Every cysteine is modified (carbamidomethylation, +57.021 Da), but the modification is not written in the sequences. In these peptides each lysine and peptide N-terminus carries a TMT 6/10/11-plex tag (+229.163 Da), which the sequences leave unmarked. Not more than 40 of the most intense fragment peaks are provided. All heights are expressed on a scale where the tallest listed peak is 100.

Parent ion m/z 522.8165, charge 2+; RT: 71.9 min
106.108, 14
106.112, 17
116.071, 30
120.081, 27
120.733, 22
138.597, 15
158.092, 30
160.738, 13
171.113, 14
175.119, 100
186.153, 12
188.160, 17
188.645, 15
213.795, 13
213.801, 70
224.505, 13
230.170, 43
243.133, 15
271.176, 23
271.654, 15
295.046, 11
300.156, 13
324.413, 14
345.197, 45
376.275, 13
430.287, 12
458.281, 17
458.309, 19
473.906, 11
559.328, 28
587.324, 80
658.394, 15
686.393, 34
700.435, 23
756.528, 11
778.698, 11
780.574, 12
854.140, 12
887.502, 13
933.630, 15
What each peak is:
mz,ion
175.119,y1 +R
458.309,y4 +VAL
700.435,y6 +LE
345.197,b1 +D
458.281,b2 +L
587.324,b3 +E
686.393,b4 +V
158.092,y1-NH3
271.176,y2-NH3
430.287,a2
559.328,a3
658.394,a4
171.113,VA internal
243.133,LE internal
300.156,EVA internal
230.170,intact tag
Hits: {"DLEVALR": 0.95}
Calculated mass: 1043.6178 Da | Precursor error: +0.6 ppm | Intensity explained: 55% | Order not fixed by the main ion series: A5-L6

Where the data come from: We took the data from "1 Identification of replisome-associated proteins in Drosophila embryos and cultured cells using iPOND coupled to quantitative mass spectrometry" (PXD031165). The material is from Drosophila melanogaster. Recorded for this sample: material: whole embryos; time: 3-5 h after egg laying (post-MZT); extract: iPOND streptavidin pull-down of EdU-labelled nascent chromatin; multiplexed conditions: EdU pulse and thymidine chase replicates. Proteins were cut into peptides with trypsin. Peptides were fragmented with HCD.